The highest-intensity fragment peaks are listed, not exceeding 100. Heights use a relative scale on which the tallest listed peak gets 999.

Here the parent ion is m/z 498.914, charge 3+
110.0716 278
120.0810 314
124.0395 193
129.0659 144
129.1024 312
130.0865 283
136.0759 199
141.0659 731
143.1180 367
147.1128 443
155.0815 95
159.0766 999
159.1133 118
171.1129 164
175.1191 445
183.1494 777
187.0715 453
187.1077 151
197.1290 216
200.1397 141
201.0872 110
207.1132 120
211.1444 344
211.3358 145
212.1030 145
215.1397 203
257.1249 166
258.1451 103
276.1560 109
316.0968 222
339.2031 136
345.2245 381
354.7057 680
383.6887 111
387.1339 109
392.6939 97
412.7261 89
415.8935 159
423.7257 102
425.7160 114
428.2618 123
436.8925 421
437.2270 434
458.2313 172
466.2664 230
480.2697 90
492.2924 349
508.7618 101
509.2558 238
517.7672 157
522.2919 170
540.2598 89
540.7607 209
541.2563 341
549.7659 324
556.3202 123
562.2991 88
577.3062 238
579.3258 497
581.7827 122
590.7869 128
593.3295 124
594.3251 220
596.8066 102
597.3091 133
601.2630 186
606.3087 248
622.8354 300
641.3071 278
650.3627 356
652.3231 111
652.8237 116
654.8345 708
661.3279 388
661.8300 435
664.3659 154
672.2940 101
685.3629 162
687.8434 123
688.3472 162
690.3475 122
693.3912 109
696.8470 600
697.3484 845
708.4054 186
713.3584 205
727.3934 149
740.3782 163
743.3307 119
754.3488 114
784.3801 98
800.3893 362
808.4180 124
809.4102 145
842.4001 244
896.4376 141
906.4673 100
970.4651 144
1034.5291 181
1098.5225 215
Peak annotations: 147.1128 -> y1 +K | 276.1560 -> y2 +E | 708.4054 -> y5 +YRL | 354.7057 -> y5++ | 970.4651 -> y7 +M[Oxidation]D | 1098.5225 -> y8 +Q | 549.7659 -> y8++ | 606.3087 -> y9++ +I | 654.8345 -> y10++ +P | 436.8925 -> y10+++ | 187.0715 -> b2 +GE | 129.1024 -> y1-H2O | 130.0865 -> y1-NH3 | 258.1451 -> y2-H2O | 906.4673 -> y7-CH4SO | 1034.5291 -> y8-CH4SO | 517.7672 -> y8-CH4SO++ | 540.7607 -> y8-H2O++ | 541.2563 -> y8-NH3++ | 597.3091 -> y9-H2O++ | 622.8354 -> y10-CH4SO++ | 159.0766 -> a2 | 339.2031 -> internal PIQ | 562.2991 -> internal YRLE | 601.2630 -> internal PIQM[Oxidation]D | 136.0759 -> immonium Y | 437.2270 -> y10+++ 13C
Best candidate: GEPIQM[Oxidation]DYRLEK - 99%
Modified residues: oxidation on M6
Chemical formula: C64H103N17O22S
Matched intensity: 34%
Measured neutral mass: 1493.720 Da
Stretches of unproven order: G1-E2, M6-D7, Y8-L10
Likely also present: VAEREGAEASFAVR (3+), giving 171.1129 -> b2 | 175.1191 -> y1 | 345.2245 -> y3 | 492.2924 -> y4 | 579.3258 -> y5 | 650.3627 -> y6 | 713.3584 -> b7 | 842.4001 -> b8

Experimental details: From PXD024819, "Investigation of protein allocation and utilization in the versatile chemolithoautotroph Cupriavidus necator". Organism: Cupriavidus necator H16. Sample conditions: strain: H16 (DSM 428); genome: GCA_000009285.2; material: whole cells; setting: chemostat steady state; medium: minimal medium, ammonium limitation (fructose carbon source); dilution rate: 0.20 per hour. Proteins were digested with trypsin. Note that the data were acquired on Q Exactive HF with HCD fragmentation.